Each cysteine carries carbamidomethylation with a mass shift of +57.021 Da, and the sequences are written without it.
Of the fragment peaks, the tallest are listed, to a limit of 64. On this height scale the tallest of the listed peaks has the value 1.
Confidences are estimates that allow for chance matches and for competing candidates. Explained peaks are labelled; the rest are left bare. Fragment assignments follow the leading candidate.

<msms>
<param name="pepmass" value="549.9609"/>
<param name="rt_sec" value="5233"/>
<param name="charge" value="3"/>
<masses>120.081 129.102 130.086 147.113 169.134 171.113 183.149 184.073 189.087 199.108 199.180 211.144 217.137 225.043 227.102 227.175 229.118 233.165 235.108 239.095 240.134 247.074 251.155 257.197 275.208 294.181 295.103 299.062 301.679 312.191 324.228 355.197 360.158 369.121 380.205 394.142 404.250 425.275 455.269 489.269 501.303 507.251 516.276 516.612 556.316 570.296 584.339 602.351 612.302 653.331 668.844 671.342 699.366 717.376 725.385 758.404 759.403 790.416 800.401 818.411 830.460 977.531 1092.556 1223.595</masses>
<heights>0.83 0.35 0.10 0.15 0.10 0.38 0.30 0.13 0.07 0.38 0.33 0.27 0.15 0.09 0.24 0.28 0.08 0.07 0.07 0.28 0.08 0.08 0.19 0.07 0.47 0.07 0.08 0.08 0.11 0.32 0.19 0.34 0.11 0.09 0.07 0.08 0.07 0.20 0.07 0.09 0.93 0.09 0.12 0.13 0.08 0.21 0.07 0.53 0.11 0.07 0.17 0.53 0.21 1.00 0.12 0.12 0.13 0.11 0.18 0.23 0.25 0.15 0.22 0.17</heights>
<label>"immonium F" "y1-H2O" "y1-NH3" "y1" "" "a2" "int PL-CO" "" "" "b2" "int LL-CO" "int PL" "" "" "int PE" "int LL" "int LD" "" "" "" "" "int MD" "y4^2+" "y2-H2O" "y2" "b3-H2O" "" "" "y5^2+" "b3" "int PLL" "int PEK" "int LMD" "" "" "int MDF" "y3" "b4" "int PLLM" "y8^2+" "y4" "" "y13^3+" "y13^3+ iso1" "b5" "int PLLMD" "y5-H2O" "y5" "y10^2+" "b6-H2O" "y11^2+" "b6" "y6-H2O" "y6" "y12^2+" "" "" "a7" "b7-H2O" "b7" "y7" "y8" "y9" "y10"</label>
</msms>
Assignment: TPLLMDFLDTPEKK
ID confidence: 0.98
Lower-ranked matches: none
Formula: C75H122N16O23S
Calculated mass: 1646.8589 Da
Backbone bonds with an ion: 13 of 13
Order taken from the database: none

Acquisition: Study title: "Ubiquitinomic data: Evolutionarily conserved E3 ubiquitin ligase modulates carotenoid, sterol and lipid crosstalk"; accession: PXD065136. Organism of origin: Phaffia rhodozyma. Experimental condition: strain: CBS 6938; genotype: wild type; material: cells; time: 12 h culture; extract: K-ε-GG ubiquitin remnant peptide enrichment. Proteolysis was carried out with trypsin. Measured on Q Exactive HF-X (HCD).